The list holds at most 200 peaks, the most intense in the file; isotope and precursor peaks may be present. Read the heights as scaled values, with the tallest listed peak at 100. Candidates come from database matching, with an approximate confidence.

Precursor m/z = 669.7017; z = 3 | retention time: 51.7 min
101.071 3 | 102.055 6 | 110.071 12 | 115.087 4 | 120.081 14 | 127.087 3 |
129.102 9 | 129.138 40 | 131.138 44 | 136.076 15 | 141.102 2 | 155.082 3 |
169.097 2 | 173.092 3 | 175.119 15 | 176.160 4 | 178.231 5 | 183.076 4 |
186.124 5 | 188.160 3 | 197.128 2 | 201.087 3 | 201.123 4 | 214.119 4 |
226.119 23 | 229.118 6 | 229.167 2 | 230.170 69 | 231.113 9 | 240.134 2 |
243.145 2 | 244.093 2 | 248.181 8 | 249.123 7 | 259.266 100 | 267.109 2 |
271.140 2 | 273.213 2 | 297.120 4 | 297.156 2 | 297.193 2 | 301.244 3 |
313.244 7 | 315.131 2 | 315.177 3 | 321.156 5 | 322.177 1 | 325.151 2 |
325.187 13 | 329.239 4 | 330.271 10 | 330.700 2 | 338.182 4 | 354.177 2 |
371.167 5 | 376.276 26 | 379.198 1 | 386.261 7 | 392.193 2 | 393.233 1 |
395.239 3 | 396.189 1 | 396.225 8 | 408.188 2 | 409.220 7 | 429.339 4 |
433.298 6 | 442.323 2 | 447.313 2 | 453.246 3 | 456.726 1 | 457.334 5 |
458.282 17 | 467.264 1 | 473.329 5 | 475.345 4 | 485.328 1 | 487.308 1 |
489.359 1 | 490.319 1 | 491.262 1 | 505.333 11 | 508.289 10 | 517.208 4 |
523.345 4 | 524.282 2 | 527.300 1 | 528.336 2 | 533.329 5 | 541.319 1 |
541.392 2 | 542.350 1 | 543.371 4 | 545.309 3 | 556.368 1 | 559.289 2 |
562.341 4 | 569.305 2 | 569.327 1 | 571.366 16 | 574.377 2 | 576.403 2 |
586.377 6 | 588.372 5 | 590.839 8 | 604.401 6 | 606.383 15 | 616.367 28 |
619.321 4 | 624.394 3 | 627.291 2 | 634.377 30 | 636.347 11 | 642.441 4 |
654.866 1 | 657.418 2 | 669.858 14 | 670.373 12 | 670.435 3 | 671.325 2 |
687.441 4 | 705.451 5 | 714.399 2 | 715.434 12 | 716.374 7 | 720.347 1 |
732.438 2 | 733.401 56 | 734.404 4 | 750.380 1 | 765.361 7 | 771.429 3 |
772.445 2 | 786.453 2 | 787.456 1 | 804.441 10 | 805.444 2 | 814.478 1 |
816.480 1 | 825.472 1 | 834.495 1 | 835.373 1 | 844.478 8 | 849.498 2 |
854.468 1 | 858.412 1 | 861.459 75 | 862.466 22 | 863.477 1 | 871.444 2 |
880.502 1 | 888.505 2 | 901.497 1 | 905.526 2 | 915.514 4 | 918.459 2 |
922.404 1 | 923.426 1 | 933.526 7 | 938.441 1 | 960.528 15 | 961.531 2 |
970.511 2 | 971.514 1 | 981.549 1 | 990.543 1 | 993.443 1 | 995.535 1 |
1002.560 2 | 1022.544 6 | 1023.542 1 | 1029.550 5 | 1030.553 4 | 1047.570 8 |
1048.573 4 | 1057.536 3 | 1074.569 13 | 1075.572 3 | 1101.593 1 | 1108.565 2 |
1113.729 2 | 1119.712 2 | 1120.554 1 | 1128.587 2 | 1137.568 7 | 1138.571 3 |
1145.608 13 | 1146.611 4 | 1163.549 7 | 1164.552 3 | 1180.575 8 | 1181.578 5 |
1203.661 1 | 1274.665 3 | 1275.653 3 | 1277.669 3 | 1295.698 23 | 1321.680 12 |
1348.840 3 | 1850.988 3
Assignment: EFK[TMT6plex]VEANVGAPQVAYR (99%)
Modifications: a TMT 6/10/11-plex tag on K3; Calculated mass: 2006.0788 Da; Share of listed intensity explained: 56%; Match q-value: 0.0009; Protein match: Elongation factor G (fusA, P80868); Residues: 467-482; Observed mass: 2006.083 Da; Order not fixed by the main ion series: E1-K3, V4-E5
Marked peaks: 101.07: imm. Q | 102.06: a1 | 120.08: imm. F | 129.14: tag reporter | 131.14: tag reporter | 136.08: imm. Y | 141.10: internal AP-CO | 169.10: internal AP | 173.09: internal EA-CO | 175.12: y1 | 183.08: internal EA-H2O | 186.12: internal NV-CO | 201.09: internal EA | 201.12: internal VE-CO | 214.12: internal NV | 226.12: internal PQ | 229.12: internal VE | 230.17: cleaved tag | 249.12: a2 | 271.14: internal NVG | 297.12: internal EAN-H2O | 297.16: internal APQ | 315.13: internal EAN | 321.16: y2-NH3 | 325.19: internal PQV | 338.18: y2 | 354.18: internal GAPQ | 392.19: y3-NH3 | 396.23: internal APQV | 409.22: y3 | 429.34: internal K[TMT6plex]V-CO | 457.33: internal K[TMT6plex]V | 467.26: b6(2+) | 491.26: y4-NH3 | 505.33: internal FK[TMT6plex] | 508.29: y4 | 559.29: internal PQVAY | 586.38: internal K[TMT6plex]VE | 604.40: internal FK[TMT6plex]V | 606.38: a3 | 616.37: b3-H2O | 619.32: y5-NH3 | 634.38: b3 | 636.35: y5 | 657.42: internal K[TMT6plex]VEA | 715.43: b4-H2O | 716.37: y6-NH3 | 733.40: y6 | 734.40: y6 iso1 | 804.44: y7 | 805.44: y7 iso1 | 844.48: b5-H2O | 861.46: y8 | 862.47: y8 iso1 | 863.48: y8 iso2 | 905.53: a6 | 915.51: b6-H2O | 933.53: b6 | 960.53: y9 | 961.53: y9 iso1 | 1029.55: b7-H2O | 1030.55: b7-H2O iso1 | 1047.57: b7 | 1048.57: b7 iso1 | 1057.54: y10-NH3 | 1074.57: y10 | 1075.57: y10 iso1 | 1128.59: y11-NH3 | 1145.61: y11 | 1146.61: y11 iso1 | 1203.66: b9

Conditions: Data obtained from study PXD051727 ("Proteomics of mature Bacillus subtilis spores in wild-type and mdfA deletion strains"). The sample was prepared from Bacillus subtilis PY79. Experimental condition: strain: PY79; material: mature spores; extract: high pH reversed-phase peptide fraction; fraction: 2. The protease here was trypsin. Run on Orbitrap Fusion.